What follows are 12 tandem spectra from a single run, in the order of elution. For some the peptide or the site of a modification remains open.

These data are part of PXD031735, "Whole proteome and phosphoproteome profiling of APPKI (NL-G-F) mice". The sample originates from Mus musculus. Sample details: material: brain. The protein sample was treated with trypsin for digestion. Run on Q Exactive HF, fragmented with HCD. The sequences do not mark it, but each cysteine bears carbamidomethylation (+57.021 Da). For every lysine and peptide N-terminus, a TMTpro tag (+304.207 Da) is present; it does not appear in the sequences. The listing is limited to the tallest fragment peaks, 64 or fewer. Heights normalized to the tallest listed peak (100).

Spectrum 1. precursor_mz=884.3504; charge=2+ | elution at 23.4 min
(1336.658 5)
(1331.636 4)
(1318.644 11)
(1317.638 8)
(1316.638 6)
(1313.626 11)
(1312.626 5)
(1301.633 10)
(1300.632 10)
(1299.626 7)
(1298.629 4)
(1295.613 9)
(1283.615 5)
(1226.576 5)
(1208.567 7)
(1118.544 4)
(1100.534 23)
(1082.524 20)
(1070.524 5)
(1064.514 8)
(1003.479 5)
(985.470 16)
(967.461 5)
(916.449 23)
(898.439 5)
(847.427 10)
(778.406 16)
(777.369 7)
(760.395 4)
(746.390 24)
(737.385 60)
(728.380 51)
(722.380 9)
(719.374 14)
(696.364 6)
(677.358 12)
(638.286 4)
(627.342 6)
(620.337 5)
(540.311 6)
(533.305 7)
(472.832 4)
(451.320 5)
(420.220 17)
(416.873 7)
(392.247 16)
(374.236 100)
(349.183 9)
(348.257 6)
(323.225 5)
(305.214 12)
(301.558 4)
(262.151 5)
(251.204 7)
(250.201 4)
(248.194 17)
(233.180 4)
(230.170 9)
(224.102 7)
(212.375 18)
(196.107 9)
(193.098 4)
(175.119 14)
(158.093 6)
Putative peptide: S[+79.9663]PS[+79.9663]SS[+79.9663]TGSIASSR
Confidence: speculative, 35%
Close rivals: SPS[+79.9663]S[+79.9663]S[+79.9663]TGSIASSR (speculative, 25%); S[+79.9663]PSS[+79.9663]S[+79.9663]TGSIASSR (speculative, 15%)
Neutral mass: 1766.686 Da
Fragment annotation under the best match:
175.119: y1
262.151: y2
349.183: y3
420.220: y4
533.305: y5
620.337: y6
677.358: y7
778.406: y8
158.093: y1-NH3
760.395: y8-H2O
847.427: y9-H3PO4
638.286: b3-H3PO4
305.214: intact tag

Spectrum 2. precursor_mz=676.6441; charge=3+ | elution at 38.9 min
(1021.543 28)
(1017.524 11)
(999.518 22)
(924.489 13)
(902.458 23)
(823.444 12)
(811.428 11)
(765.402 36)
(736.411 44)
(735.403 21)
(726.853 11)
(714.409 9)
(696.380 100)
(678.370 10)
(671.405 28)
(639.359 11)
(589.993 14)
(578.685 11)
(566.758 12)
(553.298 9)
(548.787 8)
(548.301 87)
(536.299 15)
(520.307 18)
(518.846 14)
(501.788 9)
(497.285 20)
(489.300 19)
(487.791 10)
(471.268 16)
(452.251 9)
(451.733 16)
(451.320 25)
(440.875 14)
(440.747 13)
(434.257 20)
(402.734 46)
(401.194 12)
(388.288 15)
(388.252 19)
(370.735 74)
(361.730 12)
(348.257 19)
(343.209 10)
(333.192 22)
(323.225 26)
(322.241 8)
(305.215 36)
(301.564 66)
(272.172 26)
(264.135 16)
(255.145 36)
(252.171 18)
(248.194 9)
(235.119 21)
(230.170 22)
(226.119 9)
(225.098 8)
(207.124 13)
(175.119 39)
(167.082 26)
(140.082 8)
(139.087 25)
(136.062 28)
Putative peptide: M[+15.9949]TLS[+79.9663]PPHS[+79.9663]PQGAAPR selected as M+1
Confidence: fair, 80%
Close rivals: none close
Neutral mass: 2026.910 Da (M+1 peak)
Fragment annotation:
175.119: y1
272.172: y2
343.209: y3
471.268: y5
696.380: y7
452.251: b1
553.298: b2
255.145: y2-NH3
765.402: y8-H3PO4
902.458: y9-H3PO4
451.733: y9-H3PO4^2+
999.518: y10-H3PO4
548.787: y11-H3PO4^2+
489.300: b2-CH4SO
735.403: b4-H3PO4
305.215: intact tag
736.411: b4-H3PO4 isotope

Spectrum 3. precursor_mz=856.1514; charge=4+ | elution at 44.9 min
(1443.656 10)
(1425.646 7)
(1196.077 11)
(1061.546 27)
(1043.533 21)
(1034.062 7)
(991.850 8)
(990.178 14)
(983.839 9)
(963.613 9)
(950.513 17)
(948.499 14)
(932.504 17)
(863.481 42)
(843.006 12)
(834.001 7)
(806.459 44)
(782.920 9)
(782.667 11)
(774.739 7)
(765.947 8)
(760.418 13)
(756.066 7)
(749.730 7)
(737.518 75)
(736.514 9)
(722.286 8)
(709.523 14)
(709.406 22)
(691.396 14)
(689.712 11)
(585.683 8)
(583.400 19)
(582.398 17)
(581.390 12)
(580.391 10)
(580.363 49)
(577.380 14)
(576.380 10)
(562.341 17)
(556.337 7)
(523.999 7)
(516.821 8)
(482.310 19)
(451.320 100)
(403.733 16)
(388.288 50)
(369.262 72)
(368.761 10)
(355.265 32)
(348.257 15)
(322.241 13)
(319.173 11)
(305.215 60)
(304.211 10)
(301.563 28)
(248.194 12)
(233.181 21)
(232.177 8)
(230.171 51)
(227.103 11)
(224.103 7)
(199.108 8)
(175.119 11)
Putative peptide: KPES[+79.9663]SKDS[+79.9663]S[+79.9663]EDESGPEEK
Confidence: tentative, 40%
Close rivals: KPES[+79.9663]SKDSS[+79.9663]EDES[+79.9663]GPEEK (speculative, 20%); KPES[+79.9663]SKDS[+79.9663]SEDES[+79.9663]GPEEK (speculative, 20%)
Neutral mass: 3420.576 Da
Fragment annotation under the best match:
451.320: y1
580.363: y2
709.406: y3
806.459: y4
403.733: y4^2+
863.481: y5
950.513: y6
737.518: b1
369.262: b1^2+
963.613: b3
482.310: b3^2+
691.396: y3-H2O
932.504: y6-H2O
1061.546: y7-H2O
516.821: b4-H3PO4^2+
834.001: b7-H3PO4^2+
709.523: a1
199.108: PE-CO internal
227.103: PE internal
305.215: intact tag

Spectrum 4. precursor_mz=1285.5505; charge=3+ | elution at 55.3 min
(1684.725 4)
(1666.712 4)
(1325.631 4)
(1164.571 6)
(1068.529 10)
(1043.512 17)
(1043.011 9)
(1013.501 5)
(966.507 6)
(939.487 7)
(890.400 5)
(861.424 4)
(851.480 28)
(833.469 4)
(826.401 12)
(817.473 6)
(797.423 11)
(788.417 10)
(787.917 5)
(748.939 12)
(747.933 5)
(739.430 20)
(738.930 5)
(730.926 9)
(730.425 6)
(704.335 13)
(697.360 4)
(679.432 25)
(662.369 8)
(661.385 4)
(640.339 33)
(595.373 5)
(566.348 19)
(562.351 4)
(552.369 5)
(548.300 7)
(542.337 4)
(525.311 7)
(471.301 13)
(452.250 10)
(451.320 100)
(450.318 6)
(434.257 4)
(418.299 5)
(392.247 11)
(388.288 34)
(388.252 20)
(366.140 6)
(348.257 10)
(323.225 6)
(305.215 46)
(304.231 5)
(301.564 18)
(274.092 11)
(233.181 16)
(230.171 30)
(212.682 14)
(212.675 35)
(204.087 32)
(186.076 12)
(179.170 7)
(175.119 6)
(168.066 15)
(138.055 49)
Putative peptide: M[+15.9949]HDGELEQEEDDEKS[+79.9663]DS[+79.9663]EDGDLDK selected as M+1
Confidence: good, 85%
Close rivals: none close
Mods: oxidation on M1, phosphorylation on S15 and phosphorylation on S17 | Elemental formula: C132[13C]21H242N32[15N]6O70P2S | Protein match: Midasin (Mdn1, A2ANY6) | Protein's organism: Mus musculus | Neutral mass: 3853.630 Da (M+1 peak)
Fragment annotation:
451.320: y1
566.348: y2
679.432: y3
851.480: y5
966.507: y6
452.250: b1
704.335: b3
890.400: b5
833.469: y5-H2O
1164.571: y8-H3PO4
525.311: b2-CH4SO
640.339: b3-CH4SO
697.360: b4-CH4SO
826.401: b5-CH4SO
939.487: b6-CH4SO
1068.529: b7-CH4SO
1325.631: b9-CH4SO
1684.725: b12-CH4SO
305.215: intact tag

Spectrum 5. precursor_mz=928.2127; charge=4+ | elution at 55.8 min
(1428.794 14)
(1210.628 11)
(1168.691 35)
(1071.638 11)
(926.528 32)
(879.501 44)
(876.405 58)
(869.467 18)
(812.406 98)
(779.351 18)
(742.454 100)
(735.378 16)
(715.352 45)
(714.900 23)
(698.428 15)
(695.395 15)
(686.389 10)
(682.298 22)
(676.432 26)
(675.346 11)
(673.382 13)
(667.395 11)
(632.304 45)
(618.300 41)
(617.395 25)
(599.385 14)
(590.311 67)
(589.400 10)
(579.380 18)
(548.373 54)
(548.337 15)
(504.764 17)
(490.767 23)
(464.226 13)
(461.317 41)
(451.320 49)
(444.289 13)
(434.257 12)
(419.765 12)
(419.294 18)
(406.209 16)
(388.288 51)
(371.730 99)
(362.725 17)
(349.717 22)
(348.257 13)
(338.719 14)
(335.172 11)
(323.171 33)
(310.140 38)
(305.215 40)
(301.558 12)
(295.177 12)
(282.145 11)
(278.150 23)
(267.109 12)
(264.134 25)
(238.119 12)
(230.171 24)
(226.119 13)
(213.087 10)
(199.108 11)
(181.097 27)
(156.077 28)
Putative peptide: RPTT[+79.9663]PAPT[+79.9663]PTTPPQPPDPSKPPPGPM[+15.9949]QH selected as M+1
Confidence: speculative, 35%
Close rivals: RPTT[+79.9663]PAPTPTT[+79.9663]PPQPPDPSKPPPGPM[+15.9949]QH selected as M+1 (speculative, 25%); RPTT[+79.9663]PAPTPTTPPQPPDPS[+79.9663]KPPPGPM[+15.9949]QH selected as M+1 (speculative, 10%); RPTT[+79.9663]PAPTPT[+79.9663]TPPQPPDPSKPPPGPM[+15.9949]QH selected as M+1 (speculative, 5%)
Neutral mass: 3708.822 Da (M+1 peak)
Fragment annotation under the best match:
156.077: y1
682.298: y6
779.351: y7
876.405: y8
461.317: b1
504.764: b6^2+
267.109: y2-NH3
464.226: y4-CH4SO
618.300: y6-CH4SO
715.352: y7-CH4SO
812.406: y8-CH4SO
1428.794: y11-CH4SO
742.454: b4-H3PO4
371.730: b4-H3PO4^2+
310.140: PPD internal
323.171: PPQ internal
599.385: PSK-H2O internal
617.395: PSK internal
632.304: PPQPPD internal
926.528: PPDPSK internal
305.215: intact tag

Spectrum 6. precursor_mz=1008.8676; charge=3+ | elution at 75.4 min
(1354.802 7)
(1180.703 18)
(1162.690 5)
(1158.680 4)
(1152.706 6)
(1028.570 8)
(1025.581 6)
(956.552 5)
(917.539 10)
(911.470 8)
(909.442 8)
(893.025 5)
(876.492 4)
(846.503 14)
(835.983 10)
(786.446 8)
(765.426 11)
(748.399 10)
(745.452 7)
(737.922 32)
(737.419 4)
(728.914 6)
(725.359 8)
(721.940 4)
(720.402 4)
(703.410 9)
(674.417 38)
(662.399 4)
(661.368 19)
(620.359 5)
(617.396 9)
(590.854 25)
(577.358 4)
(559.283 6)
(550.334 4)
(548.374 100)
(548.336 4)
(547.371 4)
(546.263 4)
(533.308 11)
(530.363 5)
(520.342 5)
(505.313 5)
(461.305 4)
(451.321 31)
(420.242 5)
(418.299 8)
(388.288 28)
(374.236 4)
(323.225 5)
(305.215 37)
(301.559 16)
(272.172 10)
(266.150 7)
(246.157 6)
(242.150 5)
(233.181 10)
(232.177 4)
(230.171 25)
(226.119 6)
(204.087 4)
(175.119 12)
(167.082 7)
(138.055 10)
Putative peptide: VSEQKPQATYY[+79.9663]NVDM[+15.9949]LK selected as M+2
Confidence: speculative, 25%
Close rivals: VSEQKPQATY[+79.9663]YNVDM[+15.9949]LK selected as M+2 (speculative, 20%); VSEQKPQAT[+79.9663]YYNVDM[+15.9949]LK selected as M+2 (speculative, 5%)
Neutral mass: 3023.581 Da (M+2 peak)
Fragment annotation under the best match:
451.321: y1
620.359: b3
748.399: b4
1180.703: b5
590.854: b5^2+
703.410: b7^2+
547.371: y2-NH3
1162.690: b5-H2O
1152.706: a5
548.374: y2-NH3 isotope

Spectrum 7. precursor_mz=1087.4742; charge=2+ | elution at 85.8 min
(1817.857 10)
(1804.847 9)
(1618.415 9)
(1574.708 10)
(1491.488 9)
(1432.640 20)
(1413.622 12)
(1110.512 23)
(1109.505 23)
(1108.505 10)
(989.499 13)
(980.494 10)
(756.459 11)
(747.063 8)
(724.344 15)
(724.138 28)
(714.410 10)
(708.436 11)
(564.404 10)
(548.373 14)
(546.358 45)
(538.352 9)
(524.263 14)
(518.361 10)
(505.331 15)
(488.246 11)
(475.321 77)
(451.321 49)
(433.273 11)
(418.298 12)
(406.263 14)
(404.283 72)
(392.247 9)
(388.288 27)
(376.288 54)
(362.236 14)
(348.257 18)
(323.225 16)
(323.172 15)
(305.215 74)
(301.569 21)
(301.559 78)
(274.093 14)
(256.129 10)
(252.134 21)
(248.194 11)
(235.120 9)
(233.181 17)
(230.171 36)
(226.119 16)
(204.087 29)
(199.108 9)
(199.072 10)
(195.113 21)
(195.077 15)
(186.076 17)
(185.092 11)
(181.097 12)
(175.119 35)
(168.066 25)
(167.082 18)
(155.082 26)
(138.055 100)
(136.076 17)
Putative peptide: VAAPS[+79.9663]SS[+79.9663]PSAEAEYWR selected as M+2
Confidence: speculative, 35%
Close rivals: VAAPSS[+79.9663]S[+79.9663]PSAEAEYWR selected as M+2 (speculative, 25%); VAAPS[+79.9663]S[+79.9663]SPSAEAEYWR selected as M+2 (speculative, 10%)
Neutral mass: 2172.934 Da (M+2 peak)
Fragment annotation under the best match:
175.119: y1
524.263: y3
724.344: y5
1108.505: y9
404.283: b1
475.321: b2
546.358: b3
376.288: a1
518.361: a3
256.129: PSA internal
136.076: Y immonium
305.215: intact tag
1109.505: y9 isotope
1110.512: y9 2nd isotope

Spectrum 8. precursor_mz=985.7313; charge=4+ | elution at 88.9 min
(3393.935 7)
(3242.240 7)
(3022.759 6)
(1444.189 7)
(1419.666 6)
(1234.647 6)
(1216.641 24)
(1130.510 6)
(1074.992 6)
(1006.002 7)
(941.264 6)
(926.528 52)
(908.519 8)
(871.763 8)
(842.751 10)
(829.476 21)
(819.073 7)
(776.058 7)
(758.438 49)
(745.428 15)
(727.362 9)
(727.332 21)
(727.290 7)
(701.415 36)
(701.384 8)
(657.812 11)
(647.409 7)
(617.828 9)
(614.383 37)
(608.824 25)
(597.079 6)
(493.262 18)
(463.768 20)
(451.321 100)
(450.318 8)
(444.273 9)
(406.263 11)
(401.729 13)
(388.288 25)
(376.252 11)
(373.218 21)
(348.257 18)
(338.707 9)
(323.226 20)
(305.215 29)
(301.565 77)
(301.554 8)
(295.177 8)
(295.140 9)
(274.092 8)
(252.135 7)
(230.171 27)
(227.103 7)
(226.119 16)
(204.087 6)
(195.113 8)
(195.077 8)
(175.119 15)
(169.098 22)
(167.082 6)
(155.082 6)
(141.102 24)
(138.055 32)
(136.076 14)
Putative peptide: TRNS[+79.9663]GIWDSPELDRNPAEEASSSEPAGSYK selected as M+1
Confidence: good, 90%
Close rivals: none close
Mods: phosphorylation on S4 | Elemental formula: C152[13C]14H259N42[15N]4O62P | Protein match: Rho guanine nucleotide exchange factor 11 (Arhgef11, Q68FM7) | Protein's organism: Mus musculus | Neutral mass: 3938.896 Da (M+1 peak)
Fragment annotation:
451.321: y1
614.383: y2
701.415: y3
758.438: y4
829.476: y5
926.528: y6
463.768: y6^2+
406.263: b1
338.707: b3^2+
657.812: b8^2+
908.519: y6-H2O
745.428: b4-H3PO4
373.218: b4-H3PO4^2+
401.729: b5-H3PO4^2+
1216.641: b8-H3PO4
608.824: b8-H3PO4^2+
141.102: PA-CO internal
169.098: PA internal
226.119: PAG internal
227.103: PE internal
136.076: Y immonium
305.215: intact tag

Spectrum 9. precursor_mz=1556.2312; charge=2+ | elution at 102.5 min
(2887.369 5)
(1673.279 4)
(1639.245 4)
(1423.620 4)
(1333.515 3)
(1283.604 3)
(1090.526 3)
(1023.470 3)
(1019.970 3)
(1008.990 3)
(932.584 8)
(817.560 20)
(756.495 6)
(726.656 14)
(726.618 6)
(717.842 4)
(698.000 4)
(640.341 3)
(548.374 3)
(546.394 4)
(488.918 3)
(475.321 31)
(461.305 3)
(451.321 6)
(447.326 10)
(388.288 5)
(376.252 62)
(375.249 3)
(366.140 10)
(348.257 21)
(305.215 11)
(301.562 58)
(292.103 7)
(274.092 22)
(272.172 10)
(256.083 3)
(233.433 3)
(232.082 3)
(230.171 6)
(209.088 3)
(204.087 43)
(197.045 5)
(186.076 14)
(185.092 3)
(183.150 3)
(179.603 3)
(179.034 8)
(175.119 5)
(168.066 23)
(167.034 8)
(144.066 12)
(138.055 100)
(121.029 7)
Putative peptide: AVPIAVADEGES[+79.9663]ES[+79.9663]EDDDLKPR selected as M+1
Confidence: good, 90%
Close rivals: none close
Mods: phosphorylation on S12 and phosphorylation on S14 | Elemental formula: C113[13C]14H208N28[15N]4O53P2 | Protein match: Ubiquitin carboxyl-terminal hydrolase 20 (Usp20, Q8C6M1) | Protein's organism: Mus musculus | Neutral mass: 3110.448 Da (M+1 peak)
Fragment annotation:
175.119: y1
272.172: y2
817.560: y4
932.584: y5
376.252: b1
475.321: b2
756.495: b5
348.257: a1
447.326: a2
305.215: intact tag

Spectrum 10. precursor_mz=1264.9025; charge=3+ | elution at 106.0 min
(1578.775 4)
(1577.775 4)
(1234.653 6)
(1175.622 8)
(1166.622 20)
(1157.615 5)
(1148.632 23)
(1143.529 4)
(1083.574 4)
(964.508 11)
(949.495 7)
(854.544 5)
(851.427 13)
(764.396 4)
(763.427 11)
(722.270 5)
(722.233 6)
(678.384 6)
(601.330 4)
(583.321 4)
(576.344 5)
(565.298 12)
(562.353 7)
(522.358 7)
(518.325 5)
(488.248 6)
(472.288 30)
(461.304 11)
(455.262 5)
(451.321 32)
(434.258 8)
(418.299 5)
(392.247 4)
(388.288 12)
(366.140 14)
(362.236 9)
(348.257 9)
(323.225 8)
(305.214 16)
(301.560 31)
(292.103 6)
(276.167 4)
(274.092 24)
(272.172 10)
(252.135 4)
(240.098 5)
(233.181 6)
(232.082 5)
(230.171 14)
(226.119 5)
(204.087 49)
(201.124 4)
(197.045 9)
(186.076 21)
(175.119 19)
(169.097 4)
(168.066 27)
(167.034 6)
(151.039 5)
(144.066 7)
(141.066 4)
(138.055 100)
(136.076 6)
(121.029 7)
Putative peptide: GVTSNT[+79.9663]S[+79.9663]DSESS[+79.9663]SKGQEDAILSYEPVTR
Confidence: speculative, 15%
Close rivals: GVTSNTS[+79.9663]DS[+79.9663]ESS[+79.9663]SKGQEDAILSYEPVTR (speculative, 15%); GVTSNT[+79.9663]S[+79.9663]DSESSS[+79.9663]KGQEDAILSYEPVTR (speculative, 15%); GVTSNT[+79.9663]SDS[+79.9663]ESS[+79.9663]SKGQEDAILSYEPVTR (speculative, 15%)
Neutral mass: 3791.686 Da
Fragment annotation under the best match:
175.119: y1
276.167: y2
472.288: y4
601.330: y5
764.396: y6
851.427: y7
964.508: y8
1148.632: y10
1577.775: y14
362.236: b1
461.304: b2
562.353: b3
763.427: b5
455.262: y4-NH3
583.321: y5-H2O
1083.574: y17-H3PO4^2+
136.076: Y immonium
305.214: intact tag
1578.775: y14 isotope

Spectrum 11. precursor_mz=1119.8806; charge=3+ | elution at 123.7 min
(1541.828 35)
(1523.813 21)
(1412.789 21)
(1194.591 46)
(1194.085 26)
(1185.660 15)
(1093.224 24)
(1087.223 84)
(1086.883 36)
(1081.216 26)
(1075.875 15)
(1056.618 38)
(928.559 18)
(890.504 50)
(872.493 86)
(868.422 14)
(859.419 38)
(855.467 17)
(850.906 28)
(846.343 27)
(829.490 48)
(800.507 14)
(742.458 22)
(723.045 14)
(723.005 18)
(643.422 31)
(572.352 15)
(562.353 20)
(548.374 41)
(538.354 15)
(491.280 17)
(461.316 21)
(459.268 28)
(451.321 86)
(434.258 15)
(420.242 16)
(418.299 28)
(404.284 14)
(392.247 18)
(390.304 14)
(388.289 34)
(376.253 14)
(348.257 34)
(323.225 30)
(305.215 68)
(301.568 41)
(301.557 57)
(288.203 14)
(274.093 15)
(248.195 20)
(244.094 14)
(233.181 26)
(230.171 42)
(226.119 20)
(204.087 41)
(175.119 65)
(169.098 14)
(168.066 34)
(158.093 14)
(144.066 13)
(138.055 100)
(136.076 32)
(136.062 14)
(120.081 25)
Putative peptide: RVT[+79.9663]NDARENEMDENLEQVSGIIGNLR selected as M+1
Confidence: firm, 99%
Close rivals: none close
Mods: phosphorylation on T3 | Elemental formula: C128[13C]7H228N41[15N]2O52PS | Protein match: Synaptosomal-associated protein 25 (Snap25, P60879) | Protein's organism: Mus musculus | Neutral mass: 3356.620 Da (M+1 peak)
Fragment annotation:
175.119: y1
288.203: y2
459.268: y4
572.352: y5
742.458: y7
829.490: y8
928.559: y9
1056.618: y10
1185.660: y11
1412.789: y13
1541.828: y14
1194.085: y21^2+
461.316: b1
158.093: y1-NH3
1523.813: y14-H2O
643.422: b3-H3PO4
872.493: b5-H3PO4
859.419: b12-H3PO4^2+
1086.883: p-H3PO4^3+
305.215: intact tag
1087.223: p-H3PO4^3+ isotope
1194.591: y21^2+ isotope

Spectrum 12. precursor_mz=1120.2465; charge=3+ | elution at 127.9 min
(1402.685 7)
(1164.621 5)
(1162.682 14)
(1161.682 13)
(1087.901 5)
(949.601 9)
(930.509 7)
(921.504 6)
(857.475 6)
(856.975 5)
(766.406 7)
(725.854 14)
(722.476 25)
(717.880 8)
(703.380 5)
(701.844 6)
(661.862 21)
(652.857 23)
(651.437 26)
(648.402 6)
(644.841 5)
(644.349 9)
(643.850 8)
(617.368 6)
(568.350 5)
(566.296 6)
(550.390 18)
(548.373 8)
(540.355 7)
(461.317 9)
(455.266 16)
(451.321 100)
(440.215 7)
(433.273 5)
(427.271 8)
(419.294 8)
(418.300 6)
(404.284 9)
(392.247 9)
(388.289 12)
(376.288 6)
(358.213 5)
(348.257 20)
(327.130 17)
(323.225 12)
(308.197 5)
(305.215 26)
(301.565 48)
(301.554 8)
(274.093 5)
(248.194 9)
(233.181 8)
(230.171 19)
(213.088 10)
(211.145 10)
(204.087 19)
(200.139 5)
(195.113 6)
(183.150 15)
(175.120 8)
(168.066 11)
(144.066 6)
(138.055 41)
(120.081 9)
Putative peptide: RSS[+79.9663]RSFS[+79.9663]LDEPPLFIPDNIATVK selected as M+1
Confidence: speculative, 25%
Close rivals: RSS[+79.9663]RS[+79.9663]FSLDEPPLFIPDNIATVK selected as M+1 (speculative, 20%); RSSRS[+79.9663]FS[+79.9663]LDEPPLFIPDNIATVK selected as M+1 (speculative, 15%); RS[+79.9663]SRSFS[+79.9663]LDEPPLFIPDNIATVK selected as M+1 (speculative, 15%)
Neutral mass: 3357.718 Da (M+1 peak)
Fragment annotation under the best match:
451.321: y1
550.390: y2
651.437: y3
722.476: y4
949.601: y6
1161.682: y8
461.317: b1
617.368: b3-H3PO4
1402.685: b9-H3PO4
701.844: b9-H3PO4^2+
308.197: PPL internal
327.130: PDN internal
358.213: PLF internal
440.215: IPDN internal
455.266: PPLF internal
568.350: PPLFI internal
120.081: F immonium
305.215: intact tag
1162.682: y8 isotope